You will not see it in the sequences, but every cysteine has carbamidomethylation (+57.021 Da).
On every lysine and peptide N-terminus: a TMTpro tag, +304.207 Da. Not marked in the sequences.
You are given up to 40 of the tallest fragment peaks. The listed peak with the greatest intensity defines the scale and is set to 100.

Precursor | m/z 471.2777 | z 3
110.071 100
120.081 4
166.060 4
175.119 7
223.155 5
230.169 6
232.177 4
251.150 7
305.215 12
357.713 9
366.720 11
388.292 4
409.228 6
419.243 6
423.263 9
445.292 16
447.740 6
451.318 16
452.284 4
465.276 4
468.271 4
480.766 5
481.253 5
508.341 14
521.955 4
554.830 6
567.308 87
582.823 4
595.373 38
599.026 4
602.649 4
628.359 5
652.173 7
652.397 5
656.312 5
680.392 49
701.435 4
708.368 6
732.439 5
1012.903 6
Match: FDLHSGK
Probability correct: 0.99
Mods: only the fixed ones | Monoisotopic mass: 1410.8116 Da | Matched intensity: 78% | From protein: Endoplasmic reticulum resident protein 44 (ERP44, Q9BS26) | Organism: Homo sapiens | Measured neutral mass: 1410.811 Da | Specificity: one end was not made by the enzyme
Peak assignments:
immonium H 110.071
immonium F 120.081
int(LH-CO) 223.155
int(LH) 251.150
intact tag 305.215
y4-H2O²⁺ 357.713
y4²⁺ 366.720
b4²⁺ 409.228
y5²⁺ 423.263
y1 451.318
b1 452.284
prec-H2O³⁺ 465.276
y6²⁺ 480.766
b6²⁺ 481.253
y2 508.341
b2 567.308
y3 595.373
a3 652.397
b3 680.392
y4 732.439

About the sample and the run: Derived from Homo sapiens. Sample conditions: run type: fraction series; material: spinal cord tissue; extract: high-pH reversed-phase peptide fraction; fraction: 06. Proteins were cut into peptides with trypsin. Spectra were acquired by HCD fragmentation; the instrument was Orbitrap Astral.